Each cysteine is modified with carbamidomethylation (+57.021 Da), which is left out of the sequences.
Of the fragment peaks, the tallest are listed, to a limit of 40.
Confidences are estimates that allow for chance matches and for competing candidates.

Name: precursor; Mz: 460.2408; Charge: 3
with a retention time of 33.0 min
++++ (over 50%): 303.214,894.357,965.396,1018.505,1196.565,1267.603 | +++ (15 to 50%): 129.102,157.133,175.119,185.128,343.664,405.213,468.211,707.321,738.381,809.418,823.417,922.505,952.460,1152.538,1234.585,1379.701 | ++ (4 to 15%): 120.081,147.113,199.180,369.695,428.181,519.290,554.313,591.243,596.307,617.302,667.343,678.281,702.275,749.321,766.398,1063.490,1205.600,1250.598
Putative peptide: ILAEEGPDHNKR
Conf.: 0.99
Also possible: none found
Formula: C58H95N19O20 | Precursor error: +0.4 ppm | Explained intensity: 21% | Bonds covered: 7 of 11 | Observed mass: 1377.701 Da | Order not fixed by the main ion series: A3-E4, P7-D8, H9-N10
Fragment matches:
y1	175.119
y2	303.214
y4	554.313
y6	766.398
y7	823.417
y8	952.460
y10	1152.538
y9-H2O	1063.490
a2	199.180

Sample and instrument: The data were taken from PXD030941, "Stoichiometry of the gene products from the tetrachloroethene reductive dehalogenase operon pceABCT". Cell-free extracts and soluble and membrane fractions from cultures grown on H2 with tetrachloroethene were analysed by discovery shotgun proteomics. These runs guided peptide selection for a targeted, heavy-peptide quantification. The protease here was trypsin. The measurements were made on Orbitrap Exploris 480.